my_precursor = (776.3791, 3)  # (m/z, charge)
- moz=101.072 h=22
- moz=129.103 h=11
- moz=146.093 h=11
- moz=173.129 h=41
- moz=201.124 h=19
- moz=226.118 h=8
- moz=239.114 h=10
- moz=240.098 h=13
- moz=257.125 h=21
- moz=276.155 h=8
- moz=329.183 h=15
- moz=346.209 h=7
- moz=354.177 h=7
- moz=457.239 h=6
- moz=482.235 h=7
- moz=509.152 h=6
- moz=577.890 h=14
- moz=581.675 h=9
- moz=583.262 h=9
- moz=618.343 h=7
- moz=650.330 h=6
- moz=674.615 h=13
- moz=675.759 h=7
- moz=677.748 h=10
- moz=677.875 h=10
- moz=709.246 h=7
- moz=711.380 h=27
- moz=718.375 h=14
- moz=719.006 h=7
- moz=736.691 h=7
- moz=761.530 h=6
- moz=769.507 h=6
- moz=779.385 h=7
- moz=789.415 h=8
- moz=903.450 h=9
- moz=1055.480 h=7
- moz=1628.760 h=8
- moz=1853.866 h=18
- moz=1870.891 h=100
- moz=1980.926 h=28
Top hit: SLQQPQQQKDQDNAGTNAVEK
Confidence in the match: strong
Other possibilities: n/a
Mass error: +0.2 ppm; Matched intensity: 64%; Bond coverage: 7 of 20; Source protein: ATP-dependent RNA helicase, putative (Tb04.1D20.850, Q57XZ3); Protein positions: 107-127; Protein's organism: Trypanosoma brucei; Observed mass: 2326.115 Da; Stretches of unproven order: S1-L2, P5-D12, G15-V19, E20-K21
Matched peaks: 101.072: imm. Q; 129.103: y1-H2O; 173.129: a2; 201.124: b2; 226.118: internal QP; 257.125: internal QQ; 276.155: y2; 329.183: b3; 354.177: internal QQP; 457.239: b4; 482.235: internal QQPQ; 718.375: y7; 789.415: y8; 903.450: y9; 1055.480: y19-NH3²⁺; 1628.760: y15-NH3; 1853.866: y17-NH3; 1870.891: y17; 1980.926: y18-H2O

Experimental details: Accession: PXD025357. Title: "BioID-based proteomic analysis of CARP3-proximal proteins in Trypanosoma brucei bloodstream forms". The analysed material came from Trypanosoma brucei. Sample conditions: material: cells; time: bloodstream form. Protein digestion was performed with trypsin. Source instrument: Q Exactive. Processing: isotope clusters collapsed and converted to charge 1; other peaks left as measured.